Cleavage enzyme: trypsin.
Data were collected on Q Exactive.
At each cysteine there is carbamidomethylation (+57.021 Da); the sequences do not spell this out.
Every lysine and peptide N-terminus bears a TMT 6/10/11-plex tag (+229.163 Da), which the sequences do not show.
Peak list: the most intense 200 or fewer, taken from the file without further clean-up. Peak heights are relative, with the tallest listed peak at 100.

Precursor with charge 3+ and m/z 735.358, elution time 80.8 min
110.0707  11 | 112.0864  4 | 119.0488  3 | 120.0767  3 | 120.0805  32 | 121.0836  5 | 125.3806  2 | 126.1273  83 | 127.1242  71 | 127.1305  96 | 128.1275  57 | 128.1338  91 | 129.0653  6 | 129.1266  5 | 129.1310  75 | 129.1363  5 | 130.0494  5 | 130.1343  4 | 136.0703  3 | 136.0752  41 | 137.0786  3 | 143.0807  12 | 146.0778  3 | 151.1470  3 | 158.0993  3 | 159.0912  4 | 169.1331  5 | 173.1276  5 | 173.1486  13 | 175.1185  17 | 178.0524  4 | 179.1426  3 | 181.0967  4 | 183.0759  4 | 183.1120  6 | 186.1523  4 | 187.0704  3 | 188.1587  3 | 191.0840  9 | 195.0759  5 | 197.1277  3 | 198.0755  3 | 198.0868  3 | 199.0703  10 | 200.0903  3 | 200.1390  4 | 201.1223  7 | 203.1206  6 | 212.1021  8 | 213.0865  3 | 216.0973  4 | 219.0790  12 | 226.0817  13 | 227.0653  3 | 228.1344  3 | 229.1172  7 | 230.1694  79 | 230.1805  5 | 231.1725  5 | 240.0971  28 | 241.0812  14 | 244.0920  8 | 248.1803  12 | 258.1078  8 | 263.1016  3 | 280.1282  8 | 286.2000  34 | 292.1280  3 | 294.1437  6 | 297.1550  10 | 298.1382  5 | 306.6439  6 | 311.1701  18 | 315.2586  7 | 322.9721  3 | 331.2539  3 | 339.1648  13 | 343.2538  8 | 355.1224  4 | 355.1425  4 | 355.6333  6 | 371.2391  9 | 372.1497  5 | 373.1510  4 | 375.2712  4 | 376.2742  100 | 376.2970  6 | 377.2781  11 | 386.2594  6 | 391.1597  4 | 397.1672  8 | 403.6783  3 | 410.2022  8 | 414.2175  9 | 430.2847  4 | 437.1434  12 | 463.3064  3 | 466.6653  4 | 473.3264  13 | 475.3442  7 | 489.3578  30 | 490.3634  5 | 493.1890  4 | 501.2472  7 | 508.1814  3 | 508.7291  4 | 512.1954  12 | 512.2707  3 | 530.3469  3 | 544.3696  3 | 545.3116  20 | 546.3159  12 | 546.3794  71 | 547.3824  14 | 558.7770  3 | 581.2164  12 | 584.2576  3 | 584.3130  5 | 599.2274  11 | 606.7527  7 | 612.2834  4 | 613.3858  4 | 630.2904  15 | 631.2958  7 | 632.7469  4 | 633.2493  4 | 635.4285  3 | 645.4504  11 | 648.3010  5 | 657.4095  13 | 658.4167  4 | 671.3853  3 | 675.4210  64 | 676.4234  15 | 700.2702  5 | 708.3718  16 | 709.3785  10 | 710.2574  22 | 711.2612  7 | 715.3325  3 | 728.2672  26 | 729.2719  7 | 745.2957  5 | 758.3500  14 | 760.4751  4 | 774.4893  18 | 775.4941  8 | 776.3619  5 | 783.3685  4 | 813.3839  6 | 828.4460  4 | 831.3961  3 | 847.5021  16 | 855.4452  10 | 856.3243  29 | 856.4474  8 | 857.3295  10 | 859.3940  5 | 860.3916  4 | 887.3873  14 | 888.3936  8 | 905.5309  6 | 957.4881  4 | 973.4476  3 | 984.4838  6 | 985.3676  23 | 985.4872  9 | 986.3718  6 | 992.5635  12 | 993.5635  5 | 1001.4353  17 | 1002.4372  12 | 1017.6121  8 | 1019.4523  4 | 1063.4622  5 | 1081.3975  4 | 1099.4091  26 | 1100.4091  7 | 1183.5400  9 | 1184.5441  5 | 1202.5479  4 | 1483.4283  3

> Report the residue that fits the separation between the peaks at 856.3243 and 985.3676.
A residue mass of 129.0426, that of glutamate (E), matches the observed gap of 129.0433.

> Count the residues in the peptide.
A total of 15 residues.

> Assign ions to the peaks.
* 376.27 = y1 +K
* 489.36 = y2 +L
* 546.38 = y3 +G
* 675.42 = y4 +E
* 774.49 = y5 +V
* 905.53 = y6 +M
* 992.56 = y7 +S
* 397.17 = b1 +S(+79.97)
* 512.20 = b2 +D
* 599.23 = b3 +S
* 728.27 = b4 +E
* 856.32 = b5 +Q
* 985.37 = b6 +E
* 1099.41 = b7 +N
* 657.41 = y4-18
* 414.22 = b2-98
* 501.25 = b3-98
* 581.22 = b3-18
* 630.29 = b4-98
* 710.26 = b4-18
* 758.35 = b5-98
* 887.39 = b6-98
* 1001.44 = b7-98
* 1081.40 = b7-18
* 700.27 = a4
* 173.13 = internal-IS-28
* 183.11 = internal-IS-18
* 187.07 = internal-EG
* 191.08 = internal-SM-28
* 200.14 = internal-NI-28
* 201.12 = internal-IS
* 216.10 = internal-EN-28
* 219.08 = internal-SM
* 226.08 = internal-EN-18
* 228.13 = internal-NI
* 229.12 = internal-VE
* 240.10 = internal-EQ-18
* 244.09 = internal-EN
* 258.11 = internal-EQ
* 372.15 = internal-QEN
* 230.17 = cleaved tag
* 126.13 = reporter
* 127.12 = reporter
* 127.13 = reporter
* 128.13 = reporter
* 128.13 = reporter
* 129.13 = reporter
* 129.13 = reporter
* 129.14 = reporter
* 130.13 = reporter
* 231.17 = cleaved tag iso1
* 377.28 = y1 iso1
* 490.36 = y2 iso1
* 547.38 = y3 iso1
* 631.30 = b4-98 iso1
* 658.42 = y4-18 iso1
* 676.42 = y4 iso1
* 711.26 = b4-18 iso1
* 729.27 = b4 iso1
* 775.49 = y5 iso1
* 857.33 = b5 iso1
* 888.39 = b6-98 iso1
* 986.37 = b6 iso1
* 993.56 = y7 iso1
* 1002.44 = b7-98 iso1
* 1100.41 = b7 iso1

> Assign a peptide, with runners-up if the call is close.
S(+79.97)DSEQENISMVEGLK
How sure: secure, 99%

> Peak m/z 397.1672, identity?
It is b1 at m/z 397.1672: the first residue (S), charge 1+.

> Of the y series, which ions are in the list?
y1, y2, y3, y4, y5, y6 and y7.

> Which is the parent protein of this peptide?
SHC SH2 domain-binding protein 1 (SHCBP1, Q8NEM2), residues 273 to 287.